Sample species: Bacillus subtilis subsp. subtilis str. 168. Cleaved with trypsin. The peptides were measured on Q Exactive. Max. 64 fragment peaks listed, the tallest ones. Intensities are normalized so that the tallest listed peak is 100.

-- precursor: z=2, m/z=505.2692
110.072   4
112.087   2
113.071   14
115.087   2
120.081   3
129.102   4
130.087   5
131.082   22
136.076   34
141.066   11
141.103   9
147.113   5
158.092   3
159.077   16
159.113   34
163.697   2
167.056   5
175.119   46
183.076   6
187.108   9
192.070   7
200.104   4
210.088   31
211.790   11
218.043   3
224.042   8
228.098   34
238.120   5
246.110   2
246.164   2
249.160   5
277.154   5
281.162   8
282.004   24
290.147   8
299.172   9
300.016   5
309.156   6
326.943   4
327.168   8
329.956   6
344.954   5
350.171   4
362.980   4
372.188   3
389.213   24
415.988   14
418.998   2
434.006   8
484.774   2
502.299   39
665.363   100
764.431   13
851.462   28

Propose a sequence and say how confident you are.
1. GTSVYLVDR | 0.99

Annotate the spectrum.
665.36 (y5); 175.12 (y1); 502.30 (y4); 228.10 (b3-H2O); 136.08 (imm(Y)); 159.11 (internal-SV-CO); 851.46 (y7); 389.21 (y3); 131.08 (a2); 159.08 (b2); 764.43 (y6); 141.07 (b2-H2O); 187.11 (internal-SV); 327.17 (b4-H2O); 290.15 (y2); 277.15 (internal-YL); 249.16 (internal-YL-CO); 350.17 (internal-SVY); 372.19 (y3-NH3); 158.09 (y1-NH3); 246.11 (b3); 112.09 (imm(R-NH3))

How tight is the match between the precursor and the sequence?
The m/z calculates to 505.2693, so the error is -0.2 ppm.

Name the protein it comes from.
Ribonuclease R (rnr, O32231), residues 308 to 316.

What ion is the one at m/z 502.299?
The peak at m/z 502.299 is the ion y4, which here means the last 4 residues (LVDR), charge 1+.

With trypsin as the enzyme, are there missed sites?
None were missed.